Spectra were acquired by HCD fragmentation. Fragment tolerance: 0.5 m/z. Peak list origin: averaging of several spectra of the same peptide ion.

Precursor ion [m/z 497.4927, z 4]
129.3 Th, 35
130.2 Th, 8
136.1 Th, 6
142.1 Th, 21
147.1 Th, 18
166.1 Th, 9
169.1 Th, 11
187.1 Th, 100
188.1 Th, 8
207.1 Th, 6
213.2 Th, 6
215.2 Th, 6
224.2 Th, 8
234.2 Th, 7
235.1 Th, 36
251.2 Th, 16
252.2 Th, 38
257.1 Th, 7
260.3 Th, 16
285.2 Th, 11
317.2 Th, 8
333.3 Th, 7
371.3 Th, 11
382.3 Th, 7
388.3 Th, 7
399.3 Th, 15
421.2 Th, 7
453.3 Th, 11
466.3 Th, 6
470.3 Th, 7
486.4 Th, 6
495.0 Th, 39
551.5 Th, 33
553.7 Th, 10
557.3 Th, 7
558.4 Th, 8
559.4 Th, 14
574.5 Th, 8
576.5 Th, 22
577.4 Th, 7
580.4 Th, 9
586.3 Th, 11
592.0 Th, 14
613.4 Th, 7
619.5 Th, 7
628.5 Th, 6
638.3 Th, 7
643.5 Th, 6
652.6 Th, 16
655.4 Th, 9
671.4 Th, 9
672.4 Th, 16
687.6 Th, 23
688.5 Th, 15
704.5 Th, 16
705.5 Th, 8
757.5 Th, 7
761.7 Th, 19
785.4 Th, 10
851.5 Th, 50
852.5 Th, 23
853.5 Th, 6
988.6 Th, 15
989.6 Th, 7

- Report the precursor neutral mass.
  First m/z − 1.00728, then × 4: 1985.942 Da.

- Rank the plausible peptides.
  {"DVNHFASDIHFQGMQLK": "99%"}

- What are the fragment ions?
  129.3: y1-18
147.1: y1
187.1: a2
215.2: b2
260.3: y2
371.3: y3-17
388.3: y3
466.3: b4
495.0: y8^2
551.5: y9^2
553.7: y14^3
558.4: y5-18
576.5: y5
577.4: y5 iso1
592.0: y15^3
613.4: b5
643.5: y11-18^2
652.6: y11^2
704.5: y6
705.5: y6 iso1
761.7: y13^2
851.5: y7
852.5: y7 iso1
988.6: y8
989.6: y8 iso1